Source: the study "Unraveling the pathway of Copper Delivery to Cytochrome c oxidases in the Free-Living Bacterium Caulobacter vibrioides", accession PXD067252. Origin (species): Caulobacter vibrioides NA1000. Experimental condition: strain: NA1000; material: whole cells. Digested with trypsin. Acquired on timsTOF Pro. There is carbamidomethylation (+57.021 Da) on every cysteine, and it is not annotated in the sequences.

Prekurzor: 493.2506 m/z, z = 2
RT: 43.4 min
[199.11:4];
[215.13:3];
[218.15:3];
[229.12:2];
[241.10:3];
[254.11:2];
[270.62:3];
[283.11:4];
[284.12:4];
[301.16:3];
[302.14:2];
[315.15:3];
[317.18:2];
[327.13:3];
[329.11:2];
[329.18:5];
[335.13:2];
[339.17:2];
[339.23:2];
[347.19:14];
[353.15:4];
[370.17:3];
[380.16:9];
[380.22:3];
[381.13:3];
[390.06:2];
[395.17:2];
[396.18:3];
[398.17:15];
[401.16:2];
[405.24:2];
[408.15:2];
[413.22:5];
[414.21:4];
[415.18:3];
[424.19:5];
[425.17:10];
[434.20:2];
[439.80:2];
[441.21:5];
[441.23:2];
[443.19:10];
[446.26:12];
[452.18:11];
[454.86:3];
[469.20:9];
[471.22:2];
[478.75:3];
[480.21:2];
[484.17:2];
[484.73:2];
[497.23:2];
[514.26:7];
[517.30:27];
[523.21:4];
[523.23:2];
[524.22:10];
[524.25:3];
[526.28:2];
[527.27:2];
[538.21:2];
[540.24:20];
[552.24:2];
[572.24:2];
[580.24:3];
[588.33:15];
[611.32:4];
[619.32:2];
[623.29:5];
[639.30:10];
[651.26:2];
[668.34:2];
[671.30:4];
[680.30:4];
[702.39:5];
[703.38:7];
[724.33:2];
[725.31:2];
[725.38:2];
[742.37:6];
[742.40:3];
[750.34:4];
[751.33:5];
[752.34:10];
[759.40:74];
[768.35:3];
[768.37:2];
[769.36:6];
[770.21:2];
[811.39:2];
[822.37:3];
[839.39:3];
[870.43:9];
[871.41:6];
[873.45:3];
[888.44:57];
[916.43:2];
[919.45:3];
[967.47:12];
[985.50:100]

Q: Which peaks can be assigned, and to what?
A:
m/z 218.15: y_2 +AK
m/z 347.19: y_3 +E
m/z 446.26: y_4 +V
m/z 517.30: y_5 +A
m/z 588.33: y_6 +A
m/z 702.39: y_7 +N
m/z 759.40: y_8 +G
m/z 888.44: y_9 +E
m/z 284.12: b_3 +PEG
m/z 398.17: b_4 +N
m/z 469.20: b_5 +A
m/z 540.24: b_6 +A
m/z 639.30: b_7 +V
m/z 768.35: b_8 +E
m/z 839.39: b_9 +A
m/z 329.18: y_3-18
m/z 742.37: y_8-17
m/z 870.43: y_9-18
m/z 871.41: y_9-17
m/z 380.16: b_4-18
m/z 452.18: b_5-17
m/z 523.21: b_6-17
m/z 750.34: b_8-18
m/z 751.33: b_8-17
m/z 822.37: b_9-17
m/z 199.11: a_2
m/z 370.17: a_4
m/z 441.21: a_5
m/z 811.39: a_9
m/z 985.50: precursor
m/z 229.12: internal VE

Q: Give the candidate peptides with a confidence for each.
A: PEGNAAVEAK (prob. 99%)

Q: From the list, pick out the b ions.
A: b3, b4, b5, b6, b7, b8 and b9.

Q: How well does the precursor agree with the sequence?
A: The error is -1.0 ppm relative to the theoretical m/z of 493.2511.

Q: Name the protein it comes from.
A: Serine hydroxymethyltransferase (glyA, Q9A8J6), residues 404 to 413.